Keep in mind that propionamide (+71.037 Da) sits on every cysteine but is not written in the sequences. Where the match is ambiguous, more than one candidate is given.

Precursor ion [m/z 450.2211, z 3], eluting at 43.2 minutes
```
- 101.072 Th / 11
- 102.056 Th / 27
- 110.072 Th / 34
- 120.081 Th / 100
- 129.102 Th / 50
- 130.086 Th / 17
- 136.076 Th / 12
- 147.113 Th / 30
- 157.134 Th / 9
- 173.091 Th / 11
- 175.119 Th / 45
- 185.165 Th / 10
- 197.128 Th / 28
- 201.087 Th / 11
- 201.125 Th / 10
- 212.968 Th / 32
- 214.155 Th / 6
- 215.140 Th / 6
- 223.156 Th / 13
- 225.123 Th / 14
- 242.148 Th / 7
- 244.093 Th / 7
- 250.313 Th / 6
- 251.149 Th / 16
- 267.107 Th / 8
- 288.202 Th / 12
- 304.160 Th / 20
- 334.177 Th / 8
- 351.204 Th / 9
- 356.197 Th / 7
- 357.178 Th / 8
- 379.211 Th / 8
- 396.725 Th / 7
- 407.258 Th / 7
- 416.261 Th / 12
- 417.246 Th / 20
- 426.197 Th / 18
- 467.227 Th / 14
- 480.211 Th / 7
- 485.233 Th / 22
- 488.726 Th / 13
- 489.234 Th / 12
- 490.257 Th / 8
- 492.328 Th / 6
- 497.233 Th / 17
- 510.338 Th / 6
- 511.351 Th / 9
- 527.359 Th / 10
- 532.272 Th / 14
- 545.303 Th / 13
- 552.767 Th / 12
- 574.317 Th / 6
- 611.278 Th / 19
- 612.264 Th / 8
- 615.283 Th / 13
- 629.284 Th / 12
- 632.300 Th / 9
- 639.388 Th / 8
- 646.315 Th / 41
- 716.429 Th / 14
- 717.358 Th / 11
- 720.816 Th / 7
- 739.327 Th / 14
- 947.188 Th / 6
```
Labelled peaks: 175.119 (y1 +R), 304.160 (y2 +E), 417.246 (y3 +I), 532.272 (y4 +D), 646.315 (y5 +N), 717.358 (y6 +A), 242.148 (b2 +QI), 357.178 (b3 +D), 485.233 (b4 +Q), 632.300 (b5 +F), 629.284 (y5-NH3), 225.123 (b2-NH3), 467.227 (b4-H2O), 615.283 (b5-NH3), 101.072 (a1), 214.155 (a2), 102.056 (immonium E), 120.081 (immonium F)
Peptide matches:
  QIDQFANDIER - very high
Mods: none
Chemical formula: C57H89N17O21
Explained intensity: 40%
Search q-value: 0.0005
Protein match: Dehydrogenase/reductase SDR family member 6 (BDH2, Q3T046)
Location: 64-74
Organism: Bos taurus
Residues the ladder does not order: Q1-I2

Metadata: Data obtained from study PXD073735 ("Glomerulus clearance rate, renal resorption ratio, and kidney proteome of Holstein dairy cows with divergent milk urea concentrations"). Sample source (organism): Bos taurus. Conditions of this sample: strain: German Holstein; material: kidney cortex and medulla; medium: total mixed ration, 15% crude protein. The sample was digested using trypsin. Run on Q Exactive HF.